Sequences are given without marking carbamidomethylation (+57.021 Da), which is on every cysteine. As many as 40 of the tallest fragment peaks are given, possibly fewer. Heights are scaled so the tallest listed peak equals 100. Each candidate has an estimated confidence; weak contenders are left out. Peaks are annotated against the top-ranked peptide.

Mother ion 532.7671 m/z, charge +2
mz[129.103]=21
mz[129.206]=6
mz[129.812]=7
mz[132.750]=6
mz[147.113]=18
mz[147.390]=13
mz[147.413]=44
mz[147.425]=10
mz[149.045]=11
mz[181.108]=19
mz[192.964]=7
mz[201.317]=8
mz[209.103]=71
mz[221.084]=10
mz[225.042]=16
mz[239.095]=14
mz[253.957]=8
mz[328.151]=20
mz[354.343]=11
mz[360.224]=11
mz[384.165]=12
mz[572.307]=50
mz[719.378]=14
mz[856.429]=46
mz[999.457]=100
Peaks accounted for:
| m/z | ion |
|---|---|
| 147.113 | y1+ +K |
| 360.224 | y3+ +NV |
| 572.307 | y5+ +PD |
| 719.378 | y6+ +F |
| 856.429 | y7+ +H |
| 209.103 | b2+ +HA |
| 129.103 | y1-H2O+ |
| 328.151 | b3-H2O+ |
| 181.108 | a2+ |
Plausible peptides:
* HAHFPDNVK, 99%
Formula: C48H69N15O13
Precursor error: -0.3 ppm
Intensity explained: 49%
Backbone bonds with an ion: 5 of 8
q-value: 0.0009
Source protein: palmitoyl-protein hydrolase (LOC113495930, A0A7E5VR27)
Protein positions: 143-151
Organism: Trichoplusia ni
Precursor neutral mass: 1063.520 Da
Residues whose order the peaks leave open: H1-A2, P5-D6, N7-V8

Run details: The study's record names Spodoptera frugiperda and Trichoplusia ni. Conditions of this sample: strain: High Five; material: cells; extract: tryptic peptides, high pH reversed-phase prefractionated; method: MaxQuant Andromeda peak list, HCD FTMS. Proteins were digested with trypsin. These are deconvoluted peaks, so an ion of higher charge, the precursor included, can appear at its 1+ m/z.